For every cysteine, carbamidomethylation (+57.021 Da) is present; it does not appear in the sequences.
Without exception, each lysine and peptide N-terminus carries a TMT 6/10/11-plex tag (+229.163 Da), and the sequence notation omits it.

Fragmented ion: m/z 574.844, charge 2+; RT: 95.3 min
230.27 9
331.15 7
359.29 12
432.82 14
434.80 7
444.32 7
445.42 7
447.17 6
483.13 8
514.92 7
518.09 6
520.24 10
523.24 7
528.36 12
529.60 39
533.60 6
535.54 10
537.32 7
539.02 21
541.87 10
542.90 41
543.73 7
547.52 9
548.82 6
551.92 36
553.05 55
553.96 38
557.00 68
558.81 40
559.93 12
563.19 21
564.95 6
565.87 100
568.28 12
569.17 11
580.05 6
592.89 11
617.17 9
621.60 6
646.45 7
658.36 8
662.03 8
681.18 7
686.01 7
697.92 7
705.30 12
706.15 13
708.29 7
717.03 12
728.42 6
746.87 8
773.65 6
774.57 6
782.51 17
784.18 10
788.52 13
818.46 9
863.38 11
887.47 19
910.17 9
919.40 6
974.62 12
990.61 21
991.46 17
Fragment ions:
  705.30 y7
  818.46 y8
  331.15 b1
  444.32 b2
  646.45 b4
  788.52 b6
  887.47 b7
  974.62 b8
  565.87 p-H2O^2
Possible sequences:
1) TLTTAAVSR, 0.98
Chemical formula: C46[13C]4H90N13[15N]O16
Intensity explained: 19%
Bonds covered: 6 of 8
Precursor neutral mass: 1147.673 Da

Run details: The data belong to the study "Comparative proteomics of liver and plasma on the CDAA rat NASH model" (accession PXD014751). organism=Rattus norvegicus. Liver homogenised, or plasma depleted of six abundant proteins; SDS denaturation, TCEP/iodoacetamide, acetone precipitation, trypsin/LysC digest, TMT labelling, high-pH reversed-phase fractionation into 8 fractions; nanoLC C18 75 cm, Orbitrap Fusion Lumos SPS-MS3. Sample details: strain: Han Wistar (RjHan:WI); time: 12 weeks on diet; diet: CDAA and CSAA animals mixed in one TMT plex. The proteins had been digested by trypsin. Mass spectrometer: Orbitrap Fusion Lumos. Fragmentation method: CID. Low-resolution MS/MS; allow 0.5 m/z on fragment masses.